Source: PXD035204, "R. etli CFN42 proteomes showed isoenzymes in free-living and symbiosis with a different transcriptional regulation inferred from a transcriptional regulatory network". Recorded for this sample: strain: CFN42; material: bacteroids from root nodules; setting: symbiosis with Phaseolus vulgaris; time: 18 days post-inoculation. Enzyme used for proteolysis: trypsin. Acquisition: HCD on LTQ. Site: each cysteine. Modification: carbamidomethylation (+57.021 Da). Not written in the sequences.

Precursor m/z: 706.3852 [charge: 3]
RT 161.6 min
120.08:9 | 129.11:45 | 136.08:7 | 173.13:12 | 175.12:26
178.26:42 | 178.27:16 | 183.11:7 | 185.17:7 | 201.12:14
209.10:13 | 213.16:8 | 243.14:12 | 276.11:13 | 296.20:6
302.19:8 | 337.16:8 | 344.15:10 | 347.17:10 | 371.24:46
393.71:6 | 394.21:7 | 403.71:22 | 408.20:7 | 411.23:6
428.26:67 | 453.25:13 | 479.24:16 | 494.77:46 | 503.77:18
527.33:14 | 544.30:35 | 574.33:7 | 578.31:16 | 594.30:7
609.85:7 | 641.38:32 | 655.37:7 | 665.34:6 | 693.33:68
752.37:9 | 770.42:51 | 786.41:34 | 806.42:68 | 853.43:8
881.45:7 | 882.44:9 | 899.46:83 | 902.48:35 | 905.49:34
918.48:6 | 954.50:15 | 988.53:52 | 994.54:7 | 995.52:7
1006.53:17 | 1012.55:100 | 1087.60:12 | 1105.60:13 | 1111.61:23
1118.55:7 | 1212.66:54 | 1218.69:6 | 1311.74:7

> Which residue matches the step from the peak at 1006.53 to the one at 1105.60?
With a residue mass of 99.07, valine (V) matches the gap of 99.07.

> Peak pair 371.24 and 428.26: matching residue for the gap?
Observed difference: 57.02. Matching residue: glycine (G). Residue mass: 57.02.

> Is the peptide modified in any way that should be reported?
No.

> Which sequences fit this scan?
AHGAAAVDLVTVLEENVGPVR [99%]

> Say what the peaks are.
173.13 is int. VT-CO; 175.12 is y_1; 183.11 is int. VT-H2O; 185.17 is int. LV-CO; 201.12 is int. VT; 209.10 is b_2; 213.16 is int. LV; 243.14 is int. LE; 337.16 is b_4; 347.17 is b_8++; 371.24 is y_3; 403.71 is b_9++; 408.20 is b_5; 428.26 is y_4; 453.25 is b_10++; 479.24 is b_6; 494.77 is b_11-H2O++; 503.77 is b_11++; 527.33 is y_5; 544.30 is b_12-H2O++; 578.31 is b_7; 609.85 is b_13++; 641.38 is y_6; 665.34 is a_8; 693.33 is b_8; 770.42 is y_7; 806.42 is b_9; 881.45 is y_8-H2O; 882.44 is y_8-NH3; 899.46 is y_8; 905.49 is b_10; 988.53 is b_11-H2O; 994.54 is y_9-H2O; 995.52 is y_9-NH3; 1006.53 is b_11; 1012.55 is y_9; 1087.60 is b_12-H2O; 1105.60 is b_12; 1111.61 is y_10; 1212.66 is y_11; 1218.69 is b_13; 1311.74 is y_12

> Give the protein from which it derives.
Phenazine antibiotic biosynthesis protein (RHE_CH02720, Q2K6P6), residues 89 to 109.

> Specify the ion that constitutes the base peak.
The peak at m/z 1012.55 belongs to y_9, i.e. the last 9 residues (LEENVGPVR), charge 1+.